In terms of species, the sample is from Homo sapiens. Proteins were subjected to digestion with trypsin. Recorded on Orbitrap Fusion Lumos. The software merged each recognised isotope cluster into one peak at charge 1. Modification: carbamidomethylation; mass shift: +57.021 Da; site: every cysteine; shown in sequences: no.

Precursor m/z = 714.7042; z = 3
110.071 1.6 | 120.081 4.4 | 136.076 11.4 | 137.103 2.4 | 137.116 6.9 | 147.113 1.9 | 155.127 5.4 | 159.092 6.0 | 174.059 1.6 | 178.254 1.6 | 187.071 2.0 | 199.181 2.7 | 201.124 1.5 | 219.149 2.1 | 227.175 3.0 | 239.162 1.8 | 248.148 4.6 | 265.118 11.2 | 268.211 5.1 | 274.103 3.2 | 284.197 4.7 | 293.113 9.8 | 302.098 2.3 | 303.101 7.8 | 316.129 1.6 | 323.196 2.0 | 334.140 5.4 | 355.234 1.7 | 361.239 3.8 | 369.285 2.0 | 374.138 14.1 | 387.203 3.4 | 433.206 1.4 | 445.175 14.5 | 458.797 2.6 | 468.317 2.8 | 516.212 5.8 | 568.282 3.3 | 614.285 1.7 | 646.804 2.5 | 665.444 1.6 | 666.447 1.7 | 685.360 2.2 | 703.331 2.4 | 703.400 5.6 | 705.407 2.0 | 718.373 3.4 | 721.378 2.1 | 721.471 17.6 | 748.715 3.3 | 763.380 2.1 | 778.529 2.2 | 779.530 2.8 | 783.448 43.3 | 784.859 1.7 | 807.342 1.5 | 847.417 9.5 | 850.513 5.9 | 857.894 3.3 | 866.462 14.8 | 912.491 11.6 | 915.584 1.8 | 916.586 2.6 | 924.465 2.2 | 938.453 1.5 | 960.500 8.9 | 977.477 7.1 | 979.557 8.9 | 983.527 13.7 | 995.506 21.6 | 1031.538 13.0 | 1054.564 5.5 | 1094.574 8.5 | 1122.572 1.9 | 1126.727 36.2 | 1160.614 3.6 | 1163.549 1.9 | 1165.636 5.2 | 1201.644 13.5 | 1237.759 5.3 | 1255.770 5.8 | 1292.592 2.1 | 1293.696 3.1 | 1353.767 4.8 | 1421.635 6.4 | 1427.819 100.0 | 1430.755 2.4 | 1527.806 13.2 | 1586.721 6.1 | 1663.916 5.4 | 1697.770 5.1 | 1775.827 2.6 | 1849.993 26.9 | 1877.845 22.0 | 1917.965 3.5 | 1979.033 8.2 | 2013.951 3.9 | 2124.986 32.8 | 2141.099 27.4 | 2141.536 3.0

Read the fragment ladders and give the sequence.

Given a precursor m/z of 714.7042 and a charge of 3+, the neutral mass equals 2141.091 Da.

We read the y series from the C-terminus, starting from water plus a proton (19.018):
y1 155.127: +136.109 = K(+8.01)
y2 268.211: +113.084 = L/I
y? 721.471: +453.260 = residues left unassigned
y? 850.513: +129.042 = E
y? 979.557: +129.044 = E
y? 1165.636: +186.079 = W
y? 1293.696: +128.060 = a gap consistent with Q, or A + G
y? 1430.755: +137.059 = H
y? 1527.806: +97.051 = P
y? 1663.916: +136.110 = K(+8.01)
y? 1849.993: +186.077 = W
y? 1979.033: +129.040 = E
Remaining mass between the last y ion and MH+: 163.07 = Y

b ions read from the N-terminal end; the starting point is a proton (1.007):
b2 293.113: +292.106 = a gap consistent with E + Y
b? 977.477: +684.364 = residues left unassigned
b? 1163.549: +186.072 = W
b? 1292.592: +129.043 = E
b? 1421.635: +129.043 = E
b? 1775.827: +354.192 = residues left unassigned
The last b ion falls 348.26 short of MH+ minus water, which corresponds to residues left unassigned

Given the precursor mass, the b ion at 1775.827 and the y ion at 268.211 break bonds that are 99.07 apart: V

That gives YEWK[+8.0142]PH[gap 128.060]WEE[gap 354.192]VLK[+8.0142]; these steps do not settle the rest. Each L may be isoleucine.

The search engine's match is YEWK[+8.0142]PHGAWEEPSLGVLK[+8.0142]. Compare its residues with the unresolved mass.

128.060 Da is GA, whose residues add up to 128.059.
354.192 Da is PSLG, whose residues add up to 354.190.
Whole peptide: calculated 2141.092 Da, measured 2141.091.

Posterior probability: 99%
Fragment ions:
110.071,imm(H)
136.076,imm(Y)
137.116,y1-H2O+
155.127,y1+
159.092,imm(W)
265.118,a2+
268.211,y2+
293.113,b2+
361.239,y7++
445.175,int WEE
516.212,int AWEE
646.804,b10++
721.471,y7+
850.513,y8+
977.477,b8+
979.557,y9+
1163.549,b9+
1165.636,y10+
1292.592,b10+
1293.696,y12+
1421.635,b11+
1430.755,y13+
1527.806,y14+
1663.916,y15+
1775.827,b15+
1849.993,y16+
1979.033,y17+